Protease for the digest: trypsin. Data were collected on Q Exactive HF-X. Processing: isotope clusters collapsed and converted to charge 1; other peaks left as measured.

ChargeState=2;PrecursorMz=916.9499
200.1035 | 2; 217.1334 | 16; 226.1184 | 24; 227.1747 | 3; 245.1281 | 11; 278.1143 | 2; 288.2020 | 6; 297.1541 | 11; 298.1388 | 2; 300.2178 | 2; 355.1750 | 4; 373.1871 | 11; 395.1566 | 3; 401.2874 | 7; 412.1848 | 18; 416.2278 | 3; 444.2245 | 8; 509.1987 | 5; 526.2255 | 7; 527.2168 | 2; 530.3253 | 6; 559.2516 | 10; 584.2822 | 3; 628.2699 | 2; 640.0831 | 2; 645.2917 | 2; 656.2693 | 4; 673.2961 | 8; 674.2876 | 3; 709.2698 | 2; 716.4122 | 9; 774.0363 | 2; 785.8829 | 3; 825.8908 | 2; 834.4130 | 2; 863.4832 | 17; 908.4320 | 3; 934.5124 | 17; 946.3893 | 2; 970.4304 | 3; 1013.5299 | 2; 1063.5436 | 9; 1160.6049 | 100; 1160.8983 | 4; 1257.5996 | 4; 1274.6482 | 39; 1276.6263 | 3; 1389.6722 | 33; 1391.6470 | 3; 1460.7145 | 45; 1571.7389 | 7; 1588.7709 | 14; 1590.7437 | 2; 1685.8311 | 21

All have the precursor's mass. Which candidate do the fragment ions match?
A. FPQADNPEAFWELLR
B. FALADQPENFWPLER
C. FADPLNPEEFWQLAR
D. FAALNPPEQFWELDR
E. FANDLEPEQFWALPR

A; FPQADNPEAFWELLR. Tally of matched b and y ions: 19 for A, 1 for B, 1 for C, 1 for D and 1 for E.

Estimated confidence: very strong
Peak labels:
- internal QA, 200.1035
- a2, 217.1334
- internal PQ, 226.1184
- internal LL, 227.1747
- b2, 245.1281
- y2, 288.2020
- internal PQA, 297.1541
- internal PEA, 298.1388
- b3-H2O, 355.1750
- b3, 373.1871
- y3, 401.2874
- internal PQAD, 412.1848
- a4, 416.2278
- b4, 444.2245
- internal PQADN, 526.2255
- y4, 530.3253
- b5, 559.2516
- b6-NH3, 656.2693
- b6, 673.2961
- y5, 716.4122
- y13-H2O 2+, 785.8829
- y14-H2O 2+, 834.4130
- y6, 863.4832
- precursor-NH3 2+, 908.4320
- y7, 934.5124
- b9, 970.4304
- y8, 1063.5436
- y9, 1160.6049
- y10, 1274.6482
- y11, 1389.6722
- y12, 1460.7145
- y13-NH3, 1571.7389
- y13, 1588.7709
- y14, 1685.8311